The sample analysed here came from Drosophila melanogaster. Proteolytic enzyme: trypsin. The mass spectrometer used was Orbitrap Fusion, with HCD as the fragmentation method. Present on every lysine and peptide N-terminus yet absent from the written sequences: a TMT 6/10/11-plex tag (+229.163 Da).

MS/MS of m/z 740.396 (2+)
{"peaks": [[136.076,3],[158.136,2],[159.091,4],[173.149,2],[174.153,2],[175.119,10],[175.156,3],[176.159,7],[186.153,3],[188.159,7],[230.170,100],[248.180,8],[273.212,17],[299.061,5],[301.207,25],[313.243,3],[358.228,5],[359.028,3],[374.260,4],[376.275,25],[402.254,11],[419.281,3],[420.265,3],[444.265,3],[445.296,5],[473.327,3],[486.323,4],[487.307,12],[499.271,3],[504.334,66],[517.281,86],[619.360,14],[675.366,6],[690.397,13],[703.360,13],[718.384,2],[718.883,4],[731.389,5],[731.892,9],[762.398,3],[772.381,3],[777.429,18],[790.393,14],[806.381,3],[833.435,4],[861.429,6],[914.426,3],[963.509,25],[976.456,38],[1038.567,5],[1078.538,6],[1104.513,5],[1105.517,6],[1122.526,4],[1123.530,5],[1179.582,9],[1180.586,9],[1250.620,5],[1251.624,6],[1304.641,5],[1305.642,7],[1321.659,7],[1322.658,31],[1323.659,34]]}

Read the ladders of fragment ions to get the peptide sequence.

The precursor m/z of 740.396 at charge 2+ translates to a neutral mass of 1478.777 Da.

y series, reading in from the C-terminus, initial value water plus a proton (19.018):
y1 376.275: +357.257 = K(+229.16)
y2 504.334: +128.059 = Q
y3 619.360: +115.026 = D
y4 690.397: +71.037 = A
y5 777.429: +87.032 = S
y6 963.509: +186.080 = W
y7 1078.538: +115.029 = D
y8 1179.582: +101.044 = T
Step from the last y ion to MH+: 300.20 = A with the terminal +229.16

Beginning at a proton (1.007), read the b ions from the N-terminus:
b1 301.207: +300.200 = A with the terminal +229.16
b2 402.254: +101.047 = T
b3 517.281: +115.027 = D
b4 703.360: +186.079 = W
b5 790.393: +87.033 = S
b6 861.429: +71.036 = A
b7 976.456: +115.027 = D
b8 1104.513: +128.057 = Q
MH+ less water exceeds the last b ion by 357.26, corresponding to K(+229.16)

Peptide matched to the spectrum: ATDWSADQK, computed mass 1478.777 Da.

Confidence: 99%
Annotated peaks:
159.091  immonium W
230.170  tag ion
273.212  a1
301.207  b1
374.260  a2
376.275  y1
402.254  b2
486.323  y2-H2O
487.307  y2-NH3
499.271  b3-H2O
504.334  y2
517.281  b3
619.360  y3
675.366  a4
690.397  y4
703.360  b4
731.389  precursor-H2O++
762.398  a5
772.381  b5-H2O
777.429  y5
790.393  b5
833.435  a6
861.429  b6
963.509  y6
976.456  b7
1078.538  y7
1104.513  b8
1105.517  b8 isotope
1179.582  y8
1180.586  y8 isotope